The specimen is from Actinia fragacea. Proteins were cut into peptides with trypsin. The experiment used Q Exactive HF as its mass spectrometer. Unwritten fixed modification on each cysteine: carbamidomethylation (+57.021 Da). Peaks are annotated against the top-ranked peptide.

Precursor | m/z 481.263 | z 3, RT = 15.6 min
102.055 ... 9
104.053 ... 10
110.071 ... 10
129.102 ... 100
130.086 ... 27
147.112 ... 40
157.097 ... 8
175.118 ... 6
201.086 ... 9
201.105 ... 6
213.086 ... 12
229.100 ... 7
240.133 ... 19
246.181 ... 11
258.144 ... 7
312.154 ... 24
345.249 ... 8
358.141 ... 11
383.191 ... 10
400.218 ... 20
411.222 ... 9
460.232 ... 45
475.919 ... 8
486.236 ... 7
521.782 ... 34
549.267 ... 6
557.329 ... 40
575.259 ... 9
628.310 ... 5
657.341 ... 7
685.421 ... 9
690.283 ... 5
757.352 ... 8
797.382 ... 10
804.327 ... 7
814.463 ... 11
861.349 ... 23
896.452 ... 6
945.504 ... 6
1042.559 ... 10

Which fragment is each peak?
147.11 y1+, 246.18 y2+, 345.25 y3+, 557.33 y5+, 685.42 y6+, 814.46 y7+, 945.50 y8+, 1042.56 y9+, 521.78 y9++, 657.34 y12++, 258.14 b2+, 400.22 b4+, 628.31 b6+, 757.35 b7+, 549.27 b10++, 129.10 y1-H2O+, 130.09 y1-NH3+, 240.13 b2-H2O+, 312.15 b3-NH3+, 383.19 b4-NH3+, 201.09 int EA, 201.11 int PM-CO, 213.09 int PD, 229.10 int PM, 358.14 int PME, 411.22 int PDVV, 486.24 int PMEK, 102.06 immonium E, 104.05 immonium M

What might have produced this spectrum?
KEAAPMEKPDVVK (confidence 0.99)
Likely interfering peptide: VGNDDPMGR [z=2] - 157.10 b2+, 175.12 y1+, 460.23 y4+, 575.26 y5+, 690.28 y6+, 804.33 y7+, 861.35 y8+